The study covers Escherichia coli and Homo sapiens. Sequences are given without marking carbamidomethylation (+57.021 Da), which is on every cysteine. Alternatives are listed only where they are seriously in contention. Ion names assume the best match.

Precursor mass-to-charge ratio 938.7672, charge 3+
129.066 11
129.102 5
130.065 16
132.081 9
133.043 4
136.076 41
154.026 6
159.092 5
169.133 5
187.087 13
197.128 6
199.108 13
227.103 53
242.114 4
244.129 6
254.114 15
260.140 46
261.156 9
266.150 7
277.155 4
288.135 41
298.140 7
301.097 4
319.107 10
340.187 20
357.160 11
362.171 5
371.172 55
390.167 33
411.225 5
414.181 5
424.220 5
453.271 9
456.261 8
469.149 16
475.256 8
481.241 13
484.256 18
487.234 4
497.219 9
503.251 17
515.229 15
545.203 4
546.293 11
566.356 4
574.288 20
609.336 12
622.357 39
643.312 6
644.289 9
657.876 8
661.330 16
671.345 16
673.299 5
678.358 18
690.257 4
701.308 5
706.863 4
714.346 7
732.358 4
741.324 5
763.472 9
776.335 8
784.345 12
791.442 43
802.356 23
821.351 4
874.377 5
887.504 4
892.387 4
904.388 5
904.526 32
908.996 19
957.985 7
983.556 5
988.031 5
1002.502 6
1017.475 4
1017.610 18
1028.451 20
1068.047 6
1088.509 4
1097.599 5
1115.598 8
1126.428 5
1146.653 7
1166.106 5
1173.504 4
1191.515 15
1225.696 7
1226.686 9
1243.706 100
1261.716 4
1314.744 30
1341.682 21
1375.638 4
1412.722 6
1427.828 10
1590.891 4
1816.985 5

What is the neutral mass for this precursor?
From (m/z − 1.00728) × 3 we get 2813.280 Da.

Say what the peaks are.
| m/z | ion |
|---|---|
| 261.156 | y2+ |
| 424.220 | y3+ |
| 481.241 | y4+ |
| 609.336 | y5+ |
| 776.335 | y6+ |
| 1002.502 | y8+ |
| 1115.598 | y9+ |
| 1341.682 | y11+ |
| 671.345 | y11++ |
| 1412.722 | y12+ |
| 706.863 | y12++ |
| 957.985 | y16++ |
| 288.135 | b2+ |
| 469.149 | b3+ |
| 1126.428 | b9+ |
| 129.102 | y1-H2O+ |
| 244.129 | y2-NH3+ |
| 678.358 | y6-H3PO4+ |
| 791.442 | y7-H3PO4+ |
| 904.526 | y8-H3PO4+ |
| 1017.610 | y9-H3PO4+ |
| 1146.653 | y10-H3PO4+ |
| 1243.706 | y11-H3PO4+ |
| 622.357 | y11-H3PO4++ |
| 1314.744 | y12-H3PO4+ |
| 657.876 | y12-H3PO4++ |
| 1427.828 | y13-H3PO4+ |
| 1590.891 | y14-H3PO4+ |
| 1816.985 | y16-H3PO4+ |
| 908.996 | y16-H3PO4++ |
| 988.031 | y18-H3PO4++ |
| 1068.047 | y19-H3PO4++ |
| 371.172 | b3-H3PO4+ |
| 484.256 | b4-H3PO4+ |
| 644.289 | b5-H3PO4+ |
| 701.308 | b6-H3PO4+ |
| 802.356 | b7-H3PO4+ |
| 1028.451 | b9-H3PO4+ |
| 1191.515 | b10-H3PO4+ |
| 1375.638 | b12-H3PO4+ |
| 260.140 | a2+ |
| 199.108 | TP internal |
| 227.103 | PE internal |
| 277.155 | YL internal |
| 298.140 | APE internal |
| 301.097 | CGT-H2O internal |
| 319.107 | CGT internal |
| 340.187 | PEI internal |
| 390.167 | PEY internal |
| 411.225 | LAPE internal |
| 453.271 | PEII internal |
| 503.251 | PEYL internal |
| 566.356 | PEIIL internal |
| 574.288 | PEYLA internal |
| 133.043 | immonium C(cam) |
| 136.076 | immonium Y |
| 159.092 | immonium W |

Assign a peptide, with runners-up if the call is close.
TWT[Phospho]LCGTPEYLAPEIILS[Phospho]KGYNK (confidence 90%); or T[Phospho]WTLCGTPEYLAPEIILS[Phospho]KGYNK (confidence 5%)
The site of the modification is ambiguous.